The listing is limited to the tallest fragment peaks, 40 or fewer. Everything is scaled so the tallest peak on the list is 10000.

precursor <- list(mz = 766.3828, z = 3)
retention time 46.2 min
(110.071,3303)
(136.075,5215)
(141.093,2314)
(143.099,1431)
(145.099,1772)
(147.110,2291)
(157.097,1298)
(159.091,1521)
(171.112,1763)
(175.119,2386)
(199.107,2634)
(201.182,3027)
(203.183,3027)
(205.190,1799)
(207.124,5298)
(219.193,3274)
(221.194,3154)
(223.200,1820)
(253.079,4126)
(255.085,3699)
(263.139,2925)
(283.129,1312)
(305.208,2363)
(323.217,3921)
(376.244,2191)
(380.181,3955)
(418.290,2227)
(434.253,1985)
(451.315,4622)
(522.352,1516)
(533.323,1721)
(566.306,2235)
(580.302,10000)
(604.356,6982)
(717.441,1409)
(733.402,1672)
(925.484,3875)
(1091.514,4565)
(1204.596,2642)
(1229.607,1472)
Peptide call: [iTRAQ8plex]-EVAEEGDGLVAGGLSQTPTY (90%)
Mods: an iTRAQ 8-plex tag on the N-terminus | Molecular formula: C92[13C]7H157N24[15N]O37 | Calculated mass: 2296.1377 Da | Precursor error: -4.9 ppm | Cleavages seen: 8 of 19 | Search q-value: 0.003 | Species: Penaeus vannamei | Cleavage: one end was not made by the enzyme
Peak assignments: 136.08 is Imm-Y | 283.13 is y2 | 380.18 is y3 | 434.25 is b1 | 533.32 is b2 | 604.36 is b3 | 733.40 is b4 | 1091.51 is b8 | 1204.60 is b9

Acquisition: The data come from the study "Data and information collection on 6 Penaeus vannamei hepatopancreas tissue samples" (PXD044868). In terms of species, the sample is from Penaeus vannamei. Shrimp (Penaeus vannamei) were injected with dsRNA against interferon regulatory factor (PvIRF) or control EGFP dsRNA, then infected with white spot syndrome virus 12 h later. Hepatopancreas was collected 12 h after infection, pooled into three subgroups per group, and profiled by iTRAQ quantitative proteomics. Experimental condition: material: hepatopancreas; treatment: white spot syndrome virus infection; time: 12 h post infection. The peptides result from digestion with trypsin. Instrument used: Q Exactive HF.